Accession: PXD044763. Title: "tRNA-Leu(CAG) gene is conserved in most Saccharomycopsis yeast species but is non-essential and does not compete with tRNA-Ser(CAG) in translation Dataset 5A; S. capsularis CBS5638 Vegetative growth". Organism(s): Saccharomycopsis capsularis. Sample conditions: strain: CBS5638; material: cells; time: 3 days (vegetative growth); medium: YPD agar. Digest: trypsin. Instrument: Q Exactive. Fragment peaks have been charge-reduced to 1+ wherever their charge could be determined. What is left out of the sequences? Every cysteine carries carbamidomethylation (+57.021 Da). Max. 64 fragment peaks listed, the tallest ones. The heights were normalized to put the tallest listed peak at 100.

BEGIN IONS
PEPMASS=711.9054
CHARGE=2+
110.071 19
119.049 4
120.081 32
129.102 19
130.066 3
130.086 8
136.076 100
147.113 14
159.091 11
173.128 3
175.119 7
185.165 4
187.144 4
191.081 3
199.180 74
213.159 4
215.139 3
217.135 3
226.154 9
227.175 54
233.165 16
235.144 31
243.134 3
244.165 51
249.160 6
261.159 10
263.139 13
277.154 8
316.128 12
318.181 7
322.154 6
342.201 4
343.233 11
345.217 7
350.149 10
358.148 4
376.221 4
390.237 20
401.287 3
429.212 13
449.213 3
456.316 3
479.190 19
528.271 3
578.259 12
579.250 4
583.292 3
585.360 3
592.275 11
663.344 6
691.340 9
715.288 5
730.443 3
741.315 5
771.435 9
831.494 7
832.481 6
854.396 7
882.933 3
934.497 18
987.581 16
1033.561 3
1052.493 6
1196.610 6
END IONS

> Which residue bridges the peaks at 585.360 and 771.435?
The interval measures 186.075 and matches tryptophan (W), residue mass 186.079.

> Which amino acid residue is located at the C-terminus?
Lysine, symbol K.

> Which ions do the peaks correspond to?
147.113 y1 +K | 244.165 y2 +P | 343.233 y3 +V | 456.316 y4 +I | 585.360 y5 +E | 771.435 y6 +W | 934.497 y7 +Y | 1033.561 y8 +V | 227.175 b2 +LL | 390.237 b3 +Y | 129.102 y1-H2O | 130.086 y1-NH3 | 226.154 y2-H2O | 199.180 a2 | 185.165 IV-CO internal | 213.159 IV internal | 215.139 EI-CO internal | 235.144 YV-CO internal | 243.134 EI internal | 249.160 LY-CO internal | 263.139 YV internal | 277.154 LY internal | 316.128 WE internal | 322.154 YW-CO internal | 342.201 EIV internal | 350.149 YW internal | 376.221 LYV internal | 429.212 WEI internal | 479.190 YWE internal | 578.259 VYWE internal | 592.275 YWEI internal | 136.076 imm Y | 159.091 imm W

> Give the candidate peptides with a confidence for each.
1. LLYVYWEIVPK	0.99

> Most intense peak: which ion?
The peak at m/z 136.076 comes from imm Y, that is, the immonium ion of tyrosine.

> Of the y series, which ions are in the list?
y1, y2, y3, y4, y5, y6, y7 and y8.

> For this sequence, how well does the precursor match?
Theoretical m/z = 711.9052, thus error = +0.3 ppm.

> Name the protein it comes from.
Coatomer subunit beta (DASC09_037740, A0AAV5QPU6, Saccharomycopsis crataegensis), residues 74 to 84.